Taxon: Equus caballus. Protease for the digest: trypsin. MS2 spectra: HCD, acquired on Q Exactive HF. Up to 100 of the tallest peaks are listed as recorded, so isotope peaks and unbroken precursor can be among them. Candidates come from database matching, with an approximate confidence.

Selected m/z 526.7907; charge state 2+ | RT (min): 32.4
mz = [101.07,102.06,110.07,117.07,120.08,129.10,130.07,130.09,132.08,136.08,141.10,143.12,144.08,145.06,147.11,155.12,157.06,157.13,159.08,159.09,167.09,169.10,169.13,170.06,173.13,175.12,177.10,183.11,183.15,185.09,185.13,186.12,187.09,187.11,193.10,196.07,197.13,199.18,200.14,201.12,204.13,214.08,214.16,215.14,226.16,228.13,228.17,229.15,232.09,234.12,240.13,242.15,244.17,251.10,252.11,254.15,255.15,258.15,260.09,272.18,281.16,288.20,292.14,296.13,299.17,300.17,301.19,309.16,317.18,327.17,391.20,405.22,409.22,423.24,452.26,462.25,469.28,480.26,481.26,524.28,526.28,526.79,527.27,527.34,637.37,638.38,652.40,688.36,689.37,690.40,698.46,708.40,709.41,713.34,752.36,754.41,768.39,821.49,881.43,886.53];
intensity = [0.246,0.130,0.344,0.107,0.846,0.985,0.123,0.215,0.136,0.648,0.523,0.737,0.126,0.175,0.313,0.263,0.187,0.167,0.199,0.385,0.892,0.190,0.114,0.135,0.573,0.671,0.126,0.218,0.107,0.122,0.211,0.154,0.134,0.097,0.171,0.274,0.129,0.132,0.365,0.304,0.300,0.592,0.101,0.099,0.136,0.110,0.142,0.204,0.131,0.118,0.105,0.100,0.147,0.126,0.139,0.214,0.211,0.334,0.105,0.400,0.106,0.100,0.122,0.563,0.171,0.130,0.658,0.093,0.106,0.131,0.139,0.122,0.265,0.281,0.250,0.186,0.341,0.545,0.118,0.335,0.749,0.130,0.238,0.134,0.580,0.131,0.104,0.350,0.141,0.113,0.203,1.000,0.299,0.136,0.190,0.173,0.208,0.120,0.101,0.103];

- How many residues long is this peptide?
  Peptide length = 10 residues.

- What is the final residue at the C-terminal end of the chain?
  That is leucine or isoleucine (L/I).

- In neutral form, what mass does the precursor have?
  It comes to 1051.567 Da, via (m/z − 1.00728) × 2.

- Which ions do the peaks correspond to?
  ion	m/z
Imm-H	110.07
a2	117.07
b2	145.06
b3-H2O	214.08
y2	229.15
b3	232.09
b4-H2O	327.17
y3-H2O	405.22
y3	423.24
y4	524.28
parent^2	526.79
y5	637.37
y5 isotope	638.38
y6-H2O	690.40
y6	708.40
y6 isotope	709.41
y7	821.49

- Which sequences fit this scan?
  GSSLALTH(cam)PL
Conf.: 90%
Alternative assignments: nothing close